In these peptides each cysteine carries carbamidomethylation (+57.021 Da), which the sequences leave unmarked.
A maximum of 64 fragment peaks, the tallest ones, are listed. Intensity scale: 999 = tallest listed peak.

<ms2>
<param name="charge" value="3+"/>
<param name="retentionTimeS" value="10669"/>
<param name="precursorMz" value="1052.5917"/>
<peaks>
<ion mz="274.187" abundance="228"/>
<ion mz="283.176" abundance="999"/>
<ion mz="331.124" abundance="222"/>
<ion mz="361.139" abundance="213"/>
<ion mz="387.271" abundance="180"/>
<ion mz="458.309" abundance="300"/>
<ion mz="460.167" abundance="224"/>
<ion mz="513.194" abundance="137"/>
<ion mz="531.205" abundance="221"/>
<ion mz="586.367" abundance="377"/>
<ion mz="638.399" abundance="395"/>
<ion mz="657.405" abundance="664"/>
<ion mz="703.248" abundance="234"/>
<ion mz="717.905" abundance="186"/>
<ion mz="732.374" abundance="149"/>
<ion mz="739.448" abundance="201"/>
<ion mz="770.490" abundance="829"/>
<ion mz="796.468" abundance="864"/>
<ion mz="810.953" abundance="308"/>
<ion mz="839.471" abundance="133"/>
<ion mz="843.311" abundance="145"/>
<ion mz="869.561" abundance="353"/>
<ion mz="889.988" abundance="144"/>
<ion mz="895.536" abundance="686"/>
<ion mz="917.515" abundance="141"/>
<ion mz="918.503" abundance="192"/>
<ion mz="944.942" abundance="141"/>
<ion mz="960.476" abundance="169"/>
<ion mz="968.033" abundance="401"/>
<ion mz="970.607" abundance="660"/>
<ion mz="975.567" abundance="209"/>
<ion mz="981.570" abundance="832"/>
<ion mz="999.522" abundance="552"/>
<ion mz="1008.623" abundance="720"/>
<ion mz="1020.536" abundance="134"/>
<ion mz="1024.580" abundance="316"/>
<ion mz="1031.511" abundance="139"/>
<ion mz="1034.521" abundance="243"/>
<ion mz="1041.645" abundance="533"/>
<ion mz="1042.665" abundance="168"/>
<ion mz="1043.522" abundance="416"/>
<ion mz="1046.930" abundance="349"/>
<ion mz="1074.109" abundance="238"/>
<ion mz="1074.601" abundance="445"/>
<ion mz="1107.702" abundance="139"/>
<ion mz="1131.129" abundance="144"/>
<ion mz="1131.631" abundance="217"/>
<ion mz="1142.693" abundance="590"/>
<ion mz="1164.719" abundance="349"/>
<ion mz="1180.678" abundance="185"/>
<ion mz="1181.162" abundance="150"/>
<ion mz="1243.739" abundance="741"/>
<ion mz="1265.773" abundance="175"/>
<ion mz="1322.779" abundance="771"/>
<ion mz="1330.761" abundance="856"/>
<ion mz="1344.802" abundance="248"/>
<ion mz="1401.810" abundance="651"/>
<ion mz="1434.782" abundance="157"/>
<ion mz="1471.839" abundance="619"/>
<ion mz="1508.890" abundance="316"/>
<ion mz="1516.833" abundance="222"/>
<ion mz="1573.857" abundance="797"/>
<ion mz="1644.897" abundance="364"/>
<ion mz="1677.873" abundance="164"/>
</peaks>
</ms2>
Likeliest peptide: NVPGKPGLLLDKDGSGVSVGTGVIVGTPVGPLR 0.90
Modified residues: none
Formula: C140H239N39O43
Intensity explained: 38%
Backbone bonds with an ion: 13 of 32
Neutral mass: 3154.753 Da
Annotated peaks:
283.176 → a3
638.399 → y6
739.448 → y7
796.468 → y8
895.536 → y9
917.515 → b19(2+)
1008.623 → y10
1046.930 → parent-17(3+)
1074.601 → b23(2+)
1107.702 → y11
1131.129 → b24(2+)
1131.631 → y24-18(2+)
1164.719 → y12
1180.678 → b25(2+)
1265.773 → y13
1322.779 → y14
1330.761 → y28(2+)
1434.782 → b31(2+)
1471.839 → y31(2+)
1508.890 → y16

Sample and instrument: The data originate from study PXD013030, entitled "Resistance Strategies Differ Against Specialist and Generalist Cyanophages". Sample details: organism: Synechococcus; treatment: cyanophage infection. Protease: trypsin. Peptides were fragmented with HCD and the spectra were recorded on Q Exactive.